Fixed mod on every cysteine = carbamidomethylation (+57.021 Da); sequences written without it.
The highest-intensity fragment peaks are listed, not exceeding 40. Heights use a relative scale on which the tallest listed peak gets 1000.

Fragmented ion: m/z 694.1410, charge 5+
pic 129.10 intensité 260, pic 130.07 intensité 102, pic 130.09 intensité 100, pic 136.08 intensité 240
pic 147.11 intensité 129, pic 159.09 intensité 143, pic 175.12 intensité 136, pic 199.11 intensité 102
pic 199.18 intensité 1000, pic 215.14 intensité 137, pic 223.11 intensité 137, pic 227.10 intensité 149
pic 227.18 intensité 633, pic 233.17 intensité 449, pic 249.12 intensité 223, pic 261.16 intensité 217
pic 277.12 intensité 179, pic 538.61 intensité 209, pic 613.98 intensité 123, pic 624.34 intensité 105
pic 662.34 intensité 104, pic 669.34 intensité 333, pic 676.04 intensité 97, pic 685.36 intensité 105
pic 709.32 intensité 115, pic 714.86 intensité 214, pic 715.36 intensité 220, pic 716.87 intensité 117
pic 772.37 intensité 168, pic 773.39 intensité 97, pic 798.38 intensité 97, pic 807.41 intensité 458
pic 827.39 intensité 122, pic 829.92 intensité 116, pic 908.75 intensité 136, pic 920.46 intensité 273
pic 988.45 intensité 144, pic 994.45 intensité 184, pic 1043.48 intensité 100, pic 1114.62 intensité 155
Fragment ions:
147.11,y1
662.34,y6
1114.62,y10
714.86,y13 2+
227.18,b2
772.37,b13 2+
129.10,y1-H2O
130.09,y1-NH3
199.18,a2
715.36,y13 2+ isotope
Candidate: IIIFEQENFQGHSHELN(deam)GPCPNLKETGVEK as its M+1 isotope (prob. 0.25); or IIIFEQEN(deam)FQGHSHELN(deam)GPCPNLKETGVEK (prob. 0.10); or IIIFEQ(deam)ENFQGHSHELN(deam)GPCPNLKETGVEK (prob. 0.10); or IIIFEQENFQ(deam)GHSHELN(deam)GPCPNLKETGVEK (prob. 0.10); or other (prob. 0.45)
Observed mass: 3465.669 Da (M+1 peak)

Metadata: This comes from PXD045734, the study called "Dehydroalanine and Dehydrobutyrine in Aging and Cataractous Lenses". The sample under study is from Homo sapiens. Sample details: material: lens fiber cells; extract: urea-insoluble fraction; lens region: cortex. The digest was prepared with trypsin. Acquisition: HCD on Q Exactive.